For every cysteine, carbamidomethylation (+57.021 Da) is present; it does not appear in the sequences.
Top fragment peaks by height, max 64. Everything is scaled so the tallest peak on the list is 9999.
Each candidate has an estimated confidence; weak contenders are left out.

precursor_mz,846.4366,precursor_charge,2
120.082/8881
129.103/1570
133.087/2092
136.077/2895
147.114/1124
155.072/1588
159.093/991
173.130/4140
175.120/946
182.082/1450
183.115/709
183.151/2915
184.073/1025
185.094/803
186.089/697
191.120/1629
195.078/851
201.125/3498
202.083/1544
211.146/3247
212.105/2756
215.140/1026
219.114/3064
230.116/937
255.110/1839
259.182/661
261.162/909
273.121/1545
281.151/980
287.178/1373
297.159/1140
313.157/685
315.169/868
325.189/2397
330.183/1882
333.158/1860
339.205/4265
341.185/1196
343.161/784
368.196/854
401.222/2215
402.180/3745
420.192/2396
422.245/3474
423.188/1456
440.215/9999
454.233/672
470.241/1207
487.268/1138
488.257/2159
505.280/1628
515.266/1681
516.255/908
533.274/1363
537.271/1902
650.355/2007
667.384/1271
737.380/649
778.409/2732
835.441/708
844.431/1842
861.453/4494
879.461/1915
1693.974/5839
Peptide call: FANSLPINDPLQTVY
Reliability: 90%
Mods: none; Monoisotopic mass: 1690.8566 Da; Share of listed intensity explained: 45%; Species: Homo sapiens; Neutral mass: 1690.859 Da; Order not shown by the fragments: F1-A2, P6-T13
Labelled peaks:
  182.082 y1
  281.151 y2
  219.114 b2
  333.158 b3
  420.192 b4
  533.274 b5
  402.180 b4-H2O
  515.266 b5-H2O
  191.120 a2
  505.280 a5
  255.110 int(ANS-H2O)
  273.121 int(ANS)
  297.159 int(NSL-H2O)
  315.169 int(NSL)
  325.189 int(PIN)
  339.205 int(PLQ)
  343.161 int(IND)
  440.215 int(PIND)
  454.233 int(DPLQ)
  537.271 int(PINDP)
  650.355 int(PINDPL)
  120.082 imm F
  136.077 imm Y

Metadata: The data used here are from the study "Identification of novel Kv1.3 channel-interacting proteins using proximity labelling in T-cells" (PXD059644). Source species: Homo sapiens. The sample: strain: Jurkat clone E6-1; material: cells; medium: RPMI-1640 with 10% FBS. Proteins were cut into peptides with trypsin. Run on Q Exactive. The software merged each recognised isotope cluster into one peak at charge 1.